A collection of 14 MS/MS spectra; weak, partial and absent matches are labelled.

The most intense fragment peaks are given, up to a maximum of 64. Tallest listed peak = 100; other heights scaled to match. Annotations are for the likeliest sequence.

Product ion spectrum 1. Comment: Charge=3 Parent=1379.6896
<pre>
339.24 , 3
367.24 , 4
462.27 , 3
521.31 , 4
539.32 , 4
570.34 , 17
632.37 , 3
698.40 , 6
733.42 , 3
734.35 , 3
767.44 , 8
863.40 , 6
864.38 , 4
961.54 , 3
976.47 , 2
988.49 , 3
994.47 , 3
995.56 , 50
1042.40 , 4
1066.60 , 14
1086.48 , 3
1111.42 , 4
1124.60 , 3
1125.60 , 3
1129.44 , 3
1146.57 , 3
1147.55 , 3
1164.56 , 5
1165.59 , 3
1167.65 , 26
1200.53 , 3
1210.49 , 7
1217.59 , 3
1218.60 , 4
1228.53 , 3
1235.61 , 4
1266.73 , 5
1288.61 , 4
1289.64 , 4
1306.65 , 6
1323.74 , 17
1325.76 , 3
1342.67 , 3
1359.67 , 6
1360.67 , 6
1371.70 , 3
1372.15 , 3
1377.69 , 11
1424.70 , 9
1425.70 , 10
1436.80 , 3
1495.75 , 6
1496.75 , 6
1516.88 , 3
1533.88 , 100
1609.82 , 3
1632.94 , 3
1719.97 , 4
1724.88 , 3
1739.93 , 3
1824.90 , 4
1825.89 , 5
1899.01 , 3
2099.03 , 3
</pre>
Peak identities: 570.34 -> y5 | 698.40 -> y6 | 995.56 -> y9 | 1066.60 -> y10 | 1167.65 -> y11 | 1266.73 -> y12 | 1323.74 -> y13 | 1533.88 -> y15 | 767.44 -> y15^2 | 1632.94 -> y16 | 1719.97 -> y17 | 994.47 -> b9 | 1235.61 -> b12 | 1306.65 -> b13 | 1377.69 -> b14 | 1146.57 -> b11-18 | 1147.55 -> b11-17 | 1218.60 -> b12-17 | 1359.67 -> b14-18 | 1360.67 -> b14-17 | 367.24 -> VPIG internal | 539.32 -> PIGVTA internal
Best hit: GMSLQSNYLGLAAAPAIM[+15.9949]SYAEC[+57.0215]SVPIGVTAPSLQPVQAR picked at isotope +2
Chance of being right: 85%
Modifications: oxidation on M18 and carbamidomethylation on C23; Theoretical neutral mass: 4134.0588 Da; Cleavages seen: 14 of 39; Stretches of unproven order: G1-L9, G10-A12, P15-C23, P26-I27, P32-L34, P36-R40

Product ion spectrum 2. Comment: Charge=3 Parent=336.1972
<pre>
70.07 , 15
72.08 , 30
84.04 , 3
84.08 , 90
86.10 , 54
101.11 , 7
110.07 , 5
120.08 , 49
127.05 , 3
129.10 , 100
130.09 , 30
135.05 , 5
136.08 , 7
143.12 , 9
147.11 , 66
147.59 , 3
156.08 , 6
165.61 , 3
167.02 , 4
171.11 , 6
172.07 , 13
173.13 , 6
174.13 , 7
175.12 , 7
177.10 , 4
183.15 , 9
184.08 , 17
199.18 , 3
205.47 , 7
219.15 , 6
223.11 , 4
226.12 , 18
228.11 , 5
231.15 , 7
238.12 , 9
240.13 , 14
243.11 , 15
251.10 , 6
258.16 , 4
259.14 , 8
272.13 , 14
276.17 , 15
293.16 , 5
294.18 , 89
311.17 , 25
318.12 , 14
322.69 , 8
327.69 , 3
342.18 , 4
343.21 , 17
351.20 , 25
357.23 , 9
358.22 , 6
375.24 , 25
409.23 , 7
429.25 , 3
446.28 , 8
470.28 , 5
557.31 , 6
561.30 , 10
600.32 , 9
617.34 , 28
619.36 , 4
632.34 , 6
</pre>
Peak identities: 147.11 -> y1 | 294.18 -> y2 | 147.59 -> y2^2 | 561.30 -> y5 | 632.34 -> y6 | 276.17 -> b2 | 375.24 -> b3 | 446.28 -> b4 | 600.32 -> b6 | 129.10 -> y1-18 | 130.09 -> y1-17 | 258.16 -> b2-18 | 259.14 -> b2-17 | 357.23 -> b3-18 | 358.22 -> b3-17 | 429.25 -> b4-17 | 101.11 -> a1 | 143.12 -> VA-28 internal | 171.11 -> VA internal | 72.08 -> Imm-V | 84.08 -> Imm-K-17 | 86.10 -> Imm-L/I | 120.08 -> Imm-F
Best hit: KFVAD[-18.0106]GIFK
Chance of being right: 75%

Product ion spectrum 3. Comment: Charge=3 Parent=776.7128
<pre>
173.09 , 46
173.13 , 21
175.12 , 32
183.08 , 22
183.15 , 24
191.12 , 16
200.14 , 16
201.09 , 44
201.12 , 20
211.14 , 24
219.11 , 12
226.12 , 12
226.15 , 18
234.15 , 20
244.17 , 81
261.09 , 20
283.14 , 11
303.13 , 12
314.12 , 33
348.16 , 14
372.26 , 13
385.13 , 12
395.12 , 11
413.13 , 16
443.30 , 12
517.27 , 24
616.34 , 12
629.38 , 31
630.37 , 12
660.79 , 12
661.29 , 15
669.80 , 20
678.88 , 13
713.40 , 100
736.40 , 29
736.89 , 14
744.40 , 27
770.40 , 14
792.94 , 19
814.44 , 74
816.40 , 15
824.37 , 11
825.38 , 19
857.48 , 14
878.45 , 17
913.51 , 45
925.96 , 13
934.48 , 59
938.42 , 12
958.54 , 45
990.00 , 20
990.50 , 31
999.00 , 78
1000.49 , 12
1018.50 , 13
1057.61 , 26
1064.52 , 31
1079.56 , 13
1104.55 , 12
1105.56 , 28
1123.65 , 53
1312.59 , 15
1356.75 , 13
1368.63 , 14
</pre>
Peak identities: 244.17 -> y2 | 372.26 -> y3 | 443.30 -> y4 | 629.38 -> y5 | 744.40 -> y6 | 857.48 -> y7 | 958.54 -> y8 | 1057.61 -> y9 | 1356.75 -> y12 | 678.88 -> y12^2 | 736.40 -> y13^2 | 792.94 -> y14^2 | 934.48 -> y17^2 | 999.00 -> y18^2 | 1064.52 -> y19^2 | 201.09 -> b2 | 226.15 -> y2-18 | 925.96 -> y17-17^2 | 990.00 -> y18-18^2 | 990.50 -> y18-17^2 | 183.08 -> b2-18 | 314.12 -> b3-18 | 173.09 -> a2 | 173.13 -> VT-28 internal | 200.14 -> AK internal | 201.12 -> VT internal | 261.09 -> ME internal | 413.13 -> ED[-18.0106]GE internal
Best hit: EAMED[-18.0106]GEIDGNKVTLDWAKPK
Chance of being right: 65%
Lower-ranked matches: EAMEDGE[-18.0106]IDGNKVTLDWAKPK [25%]

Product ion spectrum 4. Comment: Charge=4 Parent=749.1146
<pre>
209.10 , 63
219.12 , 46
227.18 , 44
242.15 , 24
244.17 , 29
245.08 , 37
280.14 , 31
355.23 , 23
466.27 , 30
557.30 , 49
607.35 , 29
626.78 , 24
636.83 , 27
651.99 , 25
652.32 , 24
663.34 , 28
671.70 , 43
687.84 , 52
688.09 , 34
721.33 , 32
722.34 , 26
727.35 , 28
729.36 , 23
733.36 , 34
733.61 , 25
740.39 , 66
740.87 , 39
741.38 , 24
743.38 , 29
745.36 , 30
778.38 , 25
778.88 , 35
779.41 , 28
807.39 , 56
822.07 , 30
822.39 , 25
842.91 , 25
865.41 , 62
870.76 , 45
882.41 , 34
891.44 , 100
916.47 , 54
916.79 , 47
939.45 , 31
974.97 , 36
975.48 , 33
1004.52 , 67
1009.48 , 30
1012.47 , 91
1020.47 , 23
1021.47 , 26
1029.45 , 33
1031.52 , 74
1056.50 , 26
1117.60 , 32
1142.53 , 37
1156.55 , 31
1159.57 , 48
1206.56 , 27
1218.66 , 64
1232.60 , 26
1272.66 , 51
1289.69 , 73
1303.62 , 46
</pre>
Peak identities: 244.17 -> y2 | 663.34 -> y6 | 778.38 -> y7 | 865.41 -> y8 | 1012.47 -> y9 | 1206.56 -> y10 | 939.45 -> y16^2 | 974.97 -> y17^2 | 1056.50 -> y18^2 | 870.76 -> y22^3 | 745.36 -> b6 | 882.41 -> b7 | 1303.62 -> b21^2 | 687.84 -> y12-18^2 | 727.35 -> b6-18 | 219.12 -> a2
Best hit: M[+15.9949]VHFLTHYADKIESVH[+57.0215]FSDQFSGPK
Chance of being right: 65%

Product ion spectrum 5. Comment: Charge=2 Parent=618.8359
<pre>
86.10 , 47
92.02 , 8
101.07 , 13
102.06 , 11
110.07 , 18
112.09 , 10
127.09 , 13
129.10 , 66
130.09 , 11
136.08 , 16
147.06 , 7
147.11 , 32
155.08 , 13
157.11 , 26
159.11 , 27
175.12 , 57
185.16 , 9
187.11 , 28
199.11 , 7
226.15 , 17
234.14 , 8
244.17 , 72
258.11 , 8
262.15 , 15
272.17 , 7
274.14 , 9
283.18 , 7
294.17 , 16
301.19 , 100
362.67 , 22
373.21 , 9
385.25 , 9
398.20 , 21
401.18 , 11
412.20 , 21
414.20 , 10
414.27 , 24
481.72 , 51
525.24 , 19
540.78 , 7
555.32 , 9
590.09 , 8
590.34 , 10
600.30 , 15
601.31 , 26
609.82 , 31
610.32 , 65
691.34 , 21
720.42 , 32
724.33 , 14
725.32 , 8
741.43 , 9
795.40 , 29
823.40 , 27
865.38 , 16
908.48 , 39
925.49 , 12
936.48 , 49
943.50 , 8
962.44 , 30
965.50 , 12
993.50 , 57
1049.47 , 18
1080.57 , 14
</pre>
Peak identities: 147.11 -> y1 | 244.17 -> y2 | 301.19 -> y3 | 414.27 -> y4 | 741.43 -> y8 | 943.50 -> y9 | 1080.57 -> y10 | 540.78 -> y10^2 | 294.17 -> b2 | 724.33 -> b6 | 362.67 -> b6^2 | 823.40 -> b7 | 412.20 -> b7^2 | 936.48 -> b8 | 993.50 -> b9 | 129.10 -> y1-18 | 130.09 -> y1-17 | 226.15 -> y2-18 | 283.18 -> y3-18 | 795.40 -> a7 | 908.48 -> a8 | 965.50 -> a9 | 610.32 -> parent-17^2 | 127.09 -> GP-28 internal | 155.08 -> GP internal | 86.10 -> Imm-L/I | 110.07 -> Imm-H | 112.09 -> Imm-R-17
Best hit: RHW[+15.9949]GGNVLGPK
Chance of being right: 90%
Modifications: oxidation on W3; Theoretical neutral mass: 1235.6523 Da; Precursor error: +4.0 ppm; Cleavages seen: 8 of 10; Stretches of unproven order: G4-N6

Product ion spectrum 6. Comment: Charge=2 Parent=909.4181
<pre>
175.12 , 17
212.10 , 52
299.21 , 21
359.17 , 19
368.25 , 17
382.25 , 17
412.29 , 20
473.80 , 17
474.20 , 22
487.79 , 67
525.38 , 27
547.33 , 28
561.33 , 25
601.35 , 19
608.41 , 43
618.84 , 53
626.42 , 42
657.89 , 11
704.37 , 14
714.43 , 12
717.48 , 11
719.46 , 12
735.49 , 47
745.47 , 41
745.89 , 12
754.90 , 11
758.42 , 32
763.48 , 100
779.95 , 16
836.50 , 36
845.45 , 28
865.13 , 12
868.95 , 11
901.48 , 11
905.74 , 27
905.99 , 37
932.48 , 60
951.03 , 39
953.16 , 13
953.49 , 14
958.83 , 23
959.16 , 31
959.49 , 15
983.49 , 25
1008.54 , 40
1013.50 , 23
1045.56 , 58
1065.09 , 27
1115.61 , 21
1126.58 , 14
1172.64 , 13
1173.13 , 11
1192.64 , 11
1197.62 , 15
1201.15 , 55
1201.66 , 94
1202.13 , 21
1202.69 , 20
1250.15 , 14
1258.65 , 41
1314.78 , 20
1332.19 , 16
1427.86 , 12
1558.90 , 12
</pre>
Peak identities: 175.12 -> y1 | 1013.50 -> y7 | 1126.58 -> y8 | 1197.62 -> y9
Best hit: M[+15.9949]TDQEAIQD[-18.0106]LWQWR
Chance of being right: 35%

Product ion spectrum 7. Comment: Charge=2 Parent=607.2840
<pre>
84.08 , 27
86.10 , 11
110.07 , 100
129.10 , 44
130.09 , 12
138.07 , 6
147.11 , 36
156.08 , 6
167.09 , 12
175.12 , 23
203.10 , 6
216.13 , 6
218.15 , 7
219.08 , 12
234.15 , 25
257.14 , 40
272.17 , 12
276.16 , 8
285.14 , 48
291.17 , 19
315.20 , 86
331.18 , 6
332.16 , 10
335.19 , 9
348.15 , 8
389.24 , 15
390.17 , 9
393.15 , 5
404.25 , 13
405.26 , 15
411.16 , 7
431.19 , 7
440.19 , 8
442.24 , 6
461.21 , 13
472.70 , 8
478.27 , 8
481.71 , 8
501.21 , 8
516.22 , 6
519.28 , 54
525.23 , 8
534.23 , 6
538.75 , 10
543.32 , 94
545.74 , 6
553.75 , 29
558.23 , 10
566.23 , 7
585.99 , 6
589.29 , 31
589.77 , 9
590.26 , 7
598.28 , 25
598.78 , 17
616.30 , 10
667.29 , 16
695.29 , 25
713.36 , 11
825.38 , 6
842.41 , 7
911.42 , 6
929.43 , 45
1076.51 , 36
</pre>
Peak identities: 147.11 -> y1 | 234.15 -> y2 | 335.19 -> y3 | 519.28 -> y5 | 713.36 -> y6 | 842.41 -> y7 | 929.43 -> y8 | 1076.51 -> y9 | 538.75 -> y9^2 | 285.14 -> b2 | 501.21 -> b4 | 695.29 -> b5 | 348.15 -> b5^2 | 440.19 -> b7^2 | 534.23 -> b9^2 | 129.10 -> y1-18 | 130.09 -> y1-17 | 216.13 -> y2-18 | 825.38 -> y7-17 | 911.42 -> y8-18 | 431.19 -> b7-18^2 | 481.71 -> b8-18^2 | 525.23 -> b9-18^2 | 257.14 -> a2 | 667.29 -> a5 | 598.28 -> parent-18^2 | 598.78 -> parent-17^2 | 411.16 -> SEH[+57.0215] internal | 84.08 -> Imm-K-17 | 110.07 -> Imm-H
Best hit: HFSEH[+57.0215]PSTSK
Chance of being right: 75%

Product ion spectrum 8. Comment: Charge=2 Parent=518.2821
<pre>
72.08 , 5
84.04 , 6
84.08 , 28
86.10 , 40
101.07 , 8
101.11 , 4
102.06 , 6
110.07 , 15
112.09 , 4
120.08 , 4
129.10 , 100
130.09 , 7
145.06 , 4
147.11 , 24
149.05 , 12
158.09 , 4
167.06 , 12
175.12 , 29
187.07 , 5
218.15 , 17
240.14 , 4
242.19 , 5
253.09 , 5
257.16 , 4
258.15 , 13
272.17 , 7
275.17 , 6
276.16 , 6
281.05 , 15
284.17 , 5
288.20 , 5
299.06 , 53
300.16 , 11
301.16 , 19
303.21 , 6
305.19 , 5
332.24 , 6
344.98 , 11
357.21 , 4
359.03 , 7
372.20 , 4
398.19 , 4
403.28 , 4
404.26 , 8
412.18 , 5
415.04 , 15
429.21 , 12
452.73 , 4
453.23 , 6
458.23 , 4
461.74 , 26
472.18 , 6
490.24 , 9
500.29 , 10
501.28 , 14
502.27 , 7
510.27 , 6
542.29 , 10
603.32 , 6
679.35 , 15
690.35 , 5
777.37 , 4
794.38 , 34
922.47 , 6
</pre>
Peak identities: 147.11 -> y1 | 429.21 -> y4 | 542.29 -> y5 | 679.35 -> y6 | 794.38 -> y7 | 922.47 -> y8 | 461.74 -> y8^2 | 242.19 -> b2 | 357.21 -> b3 | 129.10 -> y1-18 | 130.09 -> y1-17 | 412.18 -> y4-17 | 452.73 -> y8-18^2 | 453.23 -> y8-17^2 | 84.04 -> Imm-Q-17 | 84.08 -> Imm-K-17 | 86.10 -> Imm-L/I | 101.07 -> Imm-Q | 101.11 -> Imm-K | 110.07 -> Imm-H
Best hit: IKDHIQN[-17.0265]GK
Chance of being right: 65%
Lower-ranked matches: IKDHIQ[-17.0265]NGK [10%]

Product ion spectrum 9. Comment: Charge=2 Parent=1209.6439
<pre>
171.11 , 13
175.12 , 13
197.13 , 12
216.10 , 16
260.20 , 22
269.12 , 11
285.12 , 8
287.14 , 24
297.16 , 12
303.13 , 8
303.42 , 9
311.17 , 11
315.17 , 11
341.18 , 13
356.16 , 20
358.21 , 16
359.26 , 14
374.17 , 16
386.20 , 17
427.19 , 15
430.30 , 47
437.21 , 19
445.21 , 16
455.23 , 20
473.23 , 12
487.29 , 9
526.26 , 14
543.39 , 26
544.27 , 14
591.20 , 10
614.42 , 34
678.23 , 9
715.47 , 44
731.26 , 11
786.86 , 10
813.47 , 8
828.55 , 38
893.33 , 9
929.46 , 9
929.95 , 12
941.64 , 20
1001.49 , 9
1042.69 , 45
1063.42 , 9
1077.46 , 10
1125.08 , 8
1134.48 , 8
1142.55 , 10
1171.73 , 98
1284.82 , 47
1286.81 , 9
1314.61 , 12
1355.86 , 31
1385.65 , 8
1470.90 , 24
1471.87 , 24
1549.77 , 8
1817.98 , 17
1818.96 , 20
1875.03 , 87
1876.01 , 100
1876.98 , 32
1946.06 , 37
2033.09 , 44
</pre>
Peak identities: 260.20 -> y2 | 359.26 -> y3 | 430.30 -> y4 | 543.39 -> y5 | 614.42 -> y6 | 715.47 -> y7 | 828.55 -> y8 | 941.64 -> y9 | 1042.69 -> y10 | 1171.73 -> y11 | 1284.82 -> y12 | 1355.86 -> y13 | 1470.90 -> y14 | 1817.98 -> y17 | 1875.03 -> y18 | 1946.06 -> y19 | 2033.09 -> y20 | 171.11 -> b2 | 315.17 -> b4 | 386.20 -> b5 | 473.23 -> b6 | 544.27 -> b7 | 1063.42 -> b12 | 1134.48 -> b13 | 297.16 -> b4-18 | 455.23 -> b6-18 | 526.26 -> b7-18 | 358.21 -> a5 | 216.10 -> SGA internal | 287.14 -> GASA internal
Best hit: AVSGASAGD[-18.0106]YSDAIETLLTAIAVIK
Chance of being right: 55%
Lower-ranked matches: AVSGASAGDYS[-18.0106]DAIETLLTAIAVIK [25%]; AVSGASAGDYSD[-18.0106]AIETLLTAIAVIK [5%]

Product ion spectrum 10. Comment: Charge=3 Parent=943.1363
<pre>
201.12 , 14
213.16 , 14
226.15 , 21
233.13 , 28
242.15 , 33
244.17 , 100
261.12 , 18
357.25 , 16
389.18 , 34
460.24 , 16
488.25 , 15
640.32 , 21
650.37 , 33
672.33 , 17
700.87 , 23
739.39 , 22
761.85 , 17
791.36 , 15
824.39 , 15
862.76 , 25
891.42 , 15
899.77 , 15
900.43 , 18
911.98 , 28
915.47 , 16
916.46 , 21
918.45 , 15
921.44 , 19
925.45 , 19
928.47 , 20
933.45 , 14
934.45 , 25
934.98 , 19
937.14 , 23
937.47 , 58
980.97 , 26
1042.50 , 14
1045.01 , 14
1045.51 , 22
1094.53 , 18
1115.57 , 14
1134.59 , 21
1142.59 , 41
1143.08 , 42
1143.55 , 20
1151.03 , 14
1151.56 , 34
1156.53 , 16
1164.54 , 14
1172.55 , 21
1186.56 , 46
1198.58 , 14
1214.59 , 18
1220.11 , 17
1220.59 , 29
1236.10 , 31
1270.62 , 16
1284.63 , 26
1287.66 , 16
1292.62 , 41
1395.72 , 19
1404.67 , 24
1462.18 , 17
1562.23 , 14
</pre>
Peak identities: 244.17 -> y2 | 357.25 -> y3 | 980.97 -> y17^2 | 1045.01 -> y18^2 | 1094.53 -> y19^2 | 1151.56 -> y20^2 | 1220.11 -> y21^2 | 862.76 -> y22^3 | 242.15 -> b2 | 640.32 -> b5 | 739.39 -> b6 | 761.85 -> b12^2 | 1151.03 -> b19^2 | 1186.56 -> b20^2 | 1236.10 -> b21^2 | 1292.62 -> b22^2 | 226.15 -> y2-18 | 1143.08 -> y20-17^2 | 1284.63 -> y22-18^2 | 937.14 -> parent-18^3 | 937.47 -> parent-17^3 | 201.12 -> SL internal | 213.16 -> VL internal | 1045.51 -> y18^2 M+1
Best hit: IQFHNVKPEYLDAYNSLTEAVLPK and a calcium ion in place of two protons (+37.947 Da), position not fixed by the fragments
Chance of being right: 40%

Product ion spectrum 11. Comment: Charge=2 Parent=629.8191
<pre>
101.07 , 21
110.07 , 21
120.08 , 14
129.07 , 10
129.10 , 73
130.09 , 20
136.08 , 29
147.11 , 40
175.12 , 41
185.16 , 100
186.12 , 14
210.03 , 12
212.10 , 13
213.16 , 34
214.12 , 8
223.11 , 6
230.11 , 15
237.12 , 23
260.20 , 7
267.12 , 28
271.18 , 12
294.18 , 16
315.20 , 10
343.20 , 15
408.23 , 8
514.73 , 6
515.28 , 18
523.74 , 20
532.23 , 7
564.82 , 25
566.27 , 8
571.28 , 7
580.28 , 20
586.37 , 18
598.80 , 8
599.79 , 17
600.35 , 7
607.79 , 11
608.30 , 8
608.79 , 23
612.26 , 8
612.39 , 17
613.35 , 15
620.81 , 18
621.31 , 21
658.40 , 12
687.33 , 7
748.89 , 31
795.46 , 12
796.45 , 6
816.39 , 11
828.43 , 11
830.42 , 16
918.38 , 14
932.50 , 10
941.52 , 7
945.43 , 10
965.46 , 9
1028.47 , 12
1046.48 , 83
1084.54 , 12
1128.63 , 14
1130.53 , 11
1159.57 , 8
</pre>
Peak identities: 147.11 -> y1 | 294.18 -> y2 | 408.23 -> y3 | 687.33 -> y5 | 816.39 -> y6 | 945.43 -> y7 | 1046.48 -> y8 | 523.74 -> y8^2 | 1159.57 -> y9 | 580.28 -> y9^2 | 213.16 -> b2 | 965.46 -> b8 | 129.10 -> y1-18 | 130.09 -> y1-17 | 1028.47 -> y8-18 | 514.73 -> y8-18^2 | 571.28 -> y9-18^2 | 185.16 -> a2 | 620.81 -> parent-18^2 | 621.31 -> parent-17^2 | 120.08 -> Imm-F
Best hit: VITEEEKNFK, carrying a sodium ion in place of a proton (+21.982 Da) at an undetermined site
Chance of being right: 90%

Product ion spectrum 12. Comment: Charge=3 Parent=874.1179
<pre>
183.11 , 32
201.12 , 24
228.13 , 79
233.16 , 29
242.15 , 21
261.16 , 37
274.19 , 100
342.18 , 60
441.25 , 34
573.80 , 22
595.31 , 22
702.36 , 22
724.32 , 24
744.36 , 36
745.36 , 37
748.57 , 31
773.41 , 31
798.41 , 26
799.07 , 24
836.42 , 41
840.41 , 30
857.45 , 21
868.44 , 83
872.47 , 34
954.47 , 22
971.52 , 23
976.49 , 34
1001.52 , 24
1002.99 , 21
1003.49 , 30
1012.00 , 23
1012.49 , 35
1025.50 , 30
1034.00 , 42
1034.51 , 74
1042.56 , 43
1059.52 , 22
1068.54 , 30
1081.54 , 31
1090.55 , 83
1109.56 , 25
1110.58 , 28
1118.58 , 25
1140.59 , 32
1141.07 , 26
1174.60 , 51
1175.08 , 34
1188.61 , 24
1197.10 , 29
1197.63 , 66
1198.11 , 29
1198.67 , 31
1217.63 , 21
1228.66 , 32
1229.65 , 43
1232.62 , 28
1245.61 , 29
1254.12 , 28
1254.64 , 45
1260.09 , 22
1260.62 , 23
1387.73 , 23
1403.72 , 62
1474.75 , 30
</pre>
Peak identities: 274.19 -> y2 | 773.41 -> y6 | 872.47 -> y7 | 1001.52 -> y8 | 1403.72 -> y12 | 702.36 -> y12^2 | 1474.75 -> y13 | 1034.00 -> y18^2 | 1090.55 -> y19^2 | 1197.10 -> y21^2 | 798.41 -> y21^3 | 1254.12 -> y22^2 | 836.42 -> y22^3 | 228.13 -> b2 | 342.18 -> b3 | 441.25 -> b4 | 1217.63 -> b11 | 1232.62 -> y10-17 | 1025.50 -> y18-17^2 | 1081.54 -> y19-18^2 | 1188.61 -> y21-17^2 | 1245.61 -> y22-17^2 | 868.44 -> parent-17^3 | 242.15 -> QI internal | 1034.51 -> y18^2 M+1
Best hit: INNVIDNLIVAPGTFEVQIEEVR, carrying a calcium ion in place of two protons (+37.947 Da) at an undetermined site
Chance of being right: 90%

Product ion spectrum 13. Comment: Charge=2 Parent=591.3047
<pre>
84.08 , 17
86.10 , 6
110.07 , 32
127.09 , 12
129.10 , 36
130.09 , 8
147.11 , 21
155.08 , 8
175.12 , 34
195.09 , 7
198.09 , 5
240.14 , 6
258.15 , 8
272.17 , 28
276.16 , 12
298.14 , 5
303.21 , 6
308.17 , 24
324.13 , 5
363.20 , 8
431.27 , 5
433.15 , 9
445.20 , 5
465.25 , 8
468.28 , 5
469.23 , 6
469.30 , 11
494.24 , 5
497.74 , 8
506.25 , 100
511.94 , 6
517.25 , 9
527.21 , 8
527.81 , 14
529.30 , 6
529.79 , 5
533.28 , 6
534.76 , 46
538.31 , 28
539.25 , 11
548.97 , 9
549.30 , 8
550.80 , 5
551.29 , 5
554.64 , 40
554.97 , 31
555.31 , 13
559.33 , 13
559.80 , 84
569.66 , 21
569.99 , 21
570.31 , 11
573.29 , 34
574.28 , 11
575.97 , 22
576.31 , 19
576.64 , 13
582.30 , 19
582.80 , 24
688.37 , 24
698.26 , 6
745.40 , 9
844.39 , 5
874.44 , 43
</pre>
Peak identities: 175.12 -> y1 | 303.21 -> y2 | 431.27 -> y3 | 559.33 -> y4 | 688.37 -> y5 | 874.44 -> y6 | 506.25 -> y7^2 | 534.76 -> y8^2 | 308.17 -> b3 | 494.24 -> b4 | 497.74 -> y7-17^2 | 582.30 -> parent-18^2 | 84.08 -> Imm-K-17 | 86.10 -> Imm-L/I | 110.07 -> Imm-H | 582.80 -> parent-18^2 M+1
Best hit: LGHE[+57.0215]EQQKR
Chance of being right: 70%

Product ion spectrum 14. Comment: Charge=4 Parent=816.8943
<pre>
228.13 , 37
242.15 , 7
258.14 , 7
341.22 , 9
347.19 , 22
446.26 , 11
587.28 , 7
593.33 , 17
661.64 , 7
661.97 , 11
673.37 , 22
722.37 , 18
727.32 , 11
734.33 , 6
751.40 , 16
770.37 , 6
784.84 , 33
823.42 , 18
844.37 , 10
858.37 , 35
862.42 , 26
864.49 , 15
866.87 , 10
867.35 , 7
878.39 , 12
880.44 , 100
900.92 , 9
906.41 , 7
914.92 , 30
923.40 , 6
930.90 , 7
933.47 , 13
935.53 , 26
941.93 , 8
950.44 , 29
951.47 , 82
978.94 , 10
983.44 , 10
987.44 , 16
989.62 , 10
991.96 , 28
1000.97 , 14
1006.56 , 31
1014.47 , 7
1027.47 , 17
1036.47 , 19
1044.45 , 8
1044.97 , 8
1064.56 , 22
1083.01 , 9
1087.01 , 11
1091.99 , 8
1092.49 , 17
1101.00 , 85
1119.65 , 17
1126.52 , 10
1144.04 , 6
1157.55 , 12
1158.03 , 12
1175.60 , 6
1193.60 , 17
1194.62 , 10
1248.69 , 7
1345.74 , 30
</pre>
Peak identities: 347.19 -> y3 | 446.26 -> y4 | 593.33 -> y5 | 722.37 -> y6 | 823.42 -> y7 | 880.44 -> y8 | 951.47 -> y9 | 1064.56 -> y10 | 1193.60 -> y11 | 1083.01 -> y20^2 | 1126.52 -> y21^2 | 228.13 -> b2 | 341.22 -> b3 | 258.14 -> y2-18 | 862.42 -> y8-18 | 933.47 -> y9-18 | 1175.60 -> y11-18 | 242.15 -> LAG internal
Best hit: LNLQSVTEQSSLDDFLATAELAGTEFVAEK and a potassium ion in place of a proton (+37.956 Da), position not fixed by the fragments
Chance of being right: 40%

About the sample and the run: Source organism: Homo sapiens. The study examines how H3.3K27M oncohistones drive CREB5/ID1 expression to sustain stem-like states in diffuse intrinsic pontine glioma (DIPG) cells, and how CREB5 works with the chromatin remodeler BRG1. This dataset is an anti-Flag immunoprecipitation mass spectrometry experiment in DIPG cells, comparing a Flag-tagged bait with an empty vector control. Whole cell lysates pulled down with anti-Flag affinity gel; eluates run on SDS-PAGE, Coomassie-stained, all bands excised and in-gel digested; LC-MS/MS on Q Exactive HF; proteins searched against human UniProt at 1% FDR. Proteolysis was carried out with trypsin. Instrument: Q Exactive HF, HCD.